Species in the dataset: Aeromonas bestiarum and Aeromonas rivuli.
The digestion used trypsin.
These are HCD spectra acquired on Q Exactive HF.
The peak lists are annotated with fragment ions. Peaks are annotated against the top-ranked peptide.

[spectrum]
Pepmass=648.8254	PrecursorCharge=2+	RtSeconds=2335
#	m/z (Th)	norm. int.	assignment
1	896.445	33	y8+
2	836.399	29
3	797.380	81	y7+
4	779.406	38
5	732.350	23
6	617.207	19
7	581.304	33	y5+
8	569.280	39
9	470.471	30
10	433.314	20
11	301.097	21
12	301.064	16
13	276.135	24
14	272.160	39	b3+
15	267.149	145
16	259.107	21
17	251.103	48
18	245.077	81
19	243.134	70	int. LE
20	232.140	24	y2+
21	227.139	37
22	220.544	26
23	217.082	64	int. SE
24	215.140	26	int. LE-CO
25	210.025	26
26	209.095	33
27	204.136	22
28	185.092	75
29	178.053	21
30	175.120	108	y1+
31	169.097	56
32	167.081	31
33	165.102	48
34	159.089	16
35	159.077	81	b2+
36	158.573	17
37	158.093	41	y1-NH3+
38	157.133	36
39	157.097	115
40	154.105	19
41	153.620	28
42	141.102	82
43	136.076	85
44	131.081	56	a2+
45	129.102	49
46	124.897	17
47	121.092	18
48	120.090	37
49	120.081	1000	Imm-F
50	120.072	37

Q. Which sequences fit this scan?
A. SALEVSETTFGR [near certain, 99%]

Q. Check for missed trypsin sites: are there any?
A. Missed sites: 0.

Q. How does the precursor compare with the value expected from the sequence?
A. The computed m/z is 648.8251; the error is therefore +0.4 ppm.